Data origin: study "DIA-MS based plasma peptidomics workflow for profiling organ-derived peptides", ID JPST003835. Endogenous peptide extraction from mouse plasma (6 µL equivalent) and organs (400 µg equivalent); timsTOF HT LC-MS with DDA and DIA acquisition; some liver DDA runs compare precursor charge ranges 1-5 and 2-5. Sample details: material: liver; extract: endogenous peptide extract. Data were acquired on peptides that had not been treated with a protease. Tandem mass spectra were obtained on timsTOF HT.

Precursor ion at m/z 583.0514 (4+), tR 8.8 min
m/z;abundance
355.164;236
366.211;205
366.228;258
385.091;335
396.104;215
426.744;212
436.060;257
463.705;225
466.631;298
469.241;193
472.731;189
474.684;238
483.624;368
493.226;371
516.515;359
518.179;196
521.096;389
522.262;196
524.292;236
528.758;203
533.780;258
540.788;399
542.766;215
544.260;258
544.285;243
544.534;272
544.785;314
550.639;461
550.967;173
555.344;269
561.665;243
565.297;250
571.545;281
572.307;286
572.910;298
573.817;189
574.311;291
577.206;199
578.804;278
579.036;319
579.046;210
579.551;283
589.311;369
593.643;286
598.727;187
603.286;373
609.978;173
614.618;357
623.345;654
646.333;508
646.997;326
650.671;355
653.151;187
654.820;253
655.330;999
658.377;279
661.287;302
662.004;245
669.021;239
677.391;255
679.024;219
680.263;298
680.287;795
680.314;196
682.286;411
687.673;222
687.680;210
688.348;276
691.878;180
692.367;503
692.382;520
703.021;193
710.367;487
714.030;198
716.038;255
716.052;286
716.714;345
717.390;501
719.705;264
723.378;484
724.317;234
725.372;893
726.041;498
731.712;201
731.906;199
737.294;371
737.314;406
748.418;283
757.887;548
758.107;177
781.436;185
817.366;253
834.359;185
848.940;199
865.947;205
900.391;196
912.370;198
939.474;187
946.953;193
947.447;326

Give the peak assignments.
655.33 b18 3+ | 725.37 b20 3+ | 680.29 b6 | 623.35 y11 2+ | 550.64 y15 3+ | 737.29 b7 | 947.45 b9 | 748.42 y13 2+ | 578.80 prec-NH3 4+ | 565.30 y10-NH3 2+ | 679.02 y19 3+ | 687.68 b19 3+ | 366.21 y3 | 573.82 y10 2+ | 834.36 b8 | 691.88 y12 2+

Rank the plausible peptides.
MYRGGDGPLHVSRGKTNHPLH, firm

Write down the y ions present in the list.
y3, y10, y11, y12, y13, y15 and y19.